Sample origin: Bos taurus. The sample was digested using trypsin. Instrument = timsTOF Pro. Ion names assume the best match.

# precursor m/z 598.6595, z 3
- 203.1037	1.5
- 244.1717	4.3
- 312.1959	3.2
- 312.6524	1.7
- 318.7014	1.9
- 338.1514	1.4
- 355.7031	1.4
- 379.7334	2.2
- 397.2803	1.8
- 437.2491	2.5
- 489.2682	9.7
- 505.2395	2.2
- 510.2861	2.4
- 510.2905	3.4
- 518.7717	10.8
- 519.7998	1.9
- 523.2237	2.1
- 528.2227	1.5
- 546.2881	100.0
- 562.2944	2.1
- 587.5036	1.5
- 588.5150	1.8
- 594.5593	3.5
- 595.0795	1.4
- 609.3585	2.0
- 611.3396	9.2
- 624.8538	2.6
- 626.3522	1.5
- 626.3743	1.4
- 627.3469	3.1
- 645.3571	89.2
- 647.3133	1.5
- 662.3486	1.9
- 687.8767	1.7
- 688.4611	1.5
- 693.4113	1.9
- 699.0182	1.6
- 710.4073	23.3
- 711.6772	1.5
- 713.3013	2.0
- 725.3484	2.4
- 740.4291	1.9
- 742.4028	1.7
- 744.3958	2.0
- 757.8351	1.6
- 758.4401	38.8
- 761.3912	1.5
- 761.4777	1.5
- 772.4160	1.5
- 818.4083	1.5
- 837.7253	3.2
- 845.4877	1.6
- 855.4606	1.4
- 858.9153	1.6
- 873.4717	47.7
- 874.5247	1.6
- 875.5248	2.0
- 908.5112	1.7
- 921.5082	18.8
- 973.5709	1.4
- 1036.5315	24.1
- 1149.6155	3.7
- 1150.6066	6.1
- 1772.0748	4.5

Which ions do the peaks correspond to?
489.2682 -> y5, 510.2905 -> PLIAD internal, 546.2881 -> y6, 609.3585 -> PLIADV internal, 611.3396 -> b6, 627.3469 -> y7-18, 645.3571 -> y7, 710.4073 -> b7, 740.4291 -> y8-18, 758.4401 -> y8, 855.4606 -> b8-18, 873.4717 -> b8, 921.5082 -> y9, 1036.5315 -> b9, 1149.6155 -> b10

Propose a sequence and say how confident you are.
TPLIADVYYIVGGTSPK
Match probability: 0.99
Also possible: none

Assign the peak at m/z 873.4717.
The peak at m/z 873.4717 is b8: the first 8 residues (TPLIADVY), charge 1+.

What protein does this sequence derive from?
N-acylethanolamine-hydrolyzing acid amidase (NAAA, A0AAA9TFI7), residues 240 to 256.

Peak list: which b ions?
b6, b7, b8, b9 and b10.

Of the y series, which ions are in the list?
y5, y6, y7, y8 and y9.